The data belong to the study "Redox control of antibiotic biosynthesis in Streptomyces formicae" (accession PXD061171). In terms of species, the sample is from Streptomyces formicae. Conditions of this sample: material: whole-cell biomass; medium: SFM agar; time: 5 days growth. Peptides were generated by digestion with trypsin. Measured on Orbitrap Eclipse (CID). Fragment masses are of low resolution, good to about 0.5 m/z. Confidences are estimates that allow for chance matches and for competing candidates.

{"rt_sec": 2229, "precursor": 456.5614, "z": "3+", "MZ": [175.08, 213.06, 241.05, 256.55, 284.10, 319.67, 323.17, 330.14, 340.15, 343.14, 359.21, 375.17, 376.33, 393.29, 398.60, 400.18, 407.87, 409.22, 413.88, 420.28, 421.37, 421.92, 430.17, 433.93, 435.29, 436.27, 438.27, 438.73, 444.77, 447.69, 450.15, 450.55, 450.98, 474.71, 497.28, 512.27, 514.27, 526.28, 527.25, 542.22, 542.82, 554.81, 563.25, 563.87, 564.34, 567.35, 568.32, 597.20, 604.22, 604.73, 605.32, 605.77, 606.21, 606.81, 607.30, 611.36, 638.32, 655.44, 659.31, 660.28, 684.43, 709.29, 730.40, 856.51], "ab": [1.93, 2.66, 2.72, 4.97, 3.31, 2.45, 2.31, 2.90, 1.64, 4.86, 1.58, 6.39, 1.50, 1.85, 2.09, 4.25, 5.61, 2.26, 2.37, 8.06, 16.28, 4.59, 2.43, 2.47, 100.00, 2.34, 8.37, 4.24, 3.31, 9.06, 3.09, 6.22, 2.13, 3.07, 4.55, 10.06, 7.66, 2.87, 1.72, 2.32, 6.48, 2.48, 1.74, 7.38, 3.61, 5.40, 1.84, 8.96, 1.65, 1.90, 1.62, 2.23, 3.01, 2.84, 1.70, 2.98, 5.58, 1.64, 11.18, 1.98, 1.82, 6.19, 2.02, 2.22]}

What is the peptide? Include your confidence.
[TMTpro]-DM[Oxidation]AAFHAER [99%]

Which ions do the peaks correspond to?
330.14 y5++ | 375.17 y3+ | 376.33 y3+ isotope | 420.28 b1+ | 474.71 y8++ | 497.28 b6++ | 512.27 y4+ | 567.35 b2+ | 568.32 b2+ isotope | 597.20 b8++ | 638.32 b3+ | 659.31 y5+ | 660.28 y5+ isotope | 709.29 b4+ | 730.40 y6+ | 856.51 b5+

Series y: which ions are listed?
y3, y4, y5, y6 and y8.

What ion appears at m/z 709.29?
Identity of m/z 709.29: b4+ - the first 4 residues (DMAA), charge 1+.

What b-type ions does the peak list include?
b1, b2, b3, b4, b5, b6 and b8.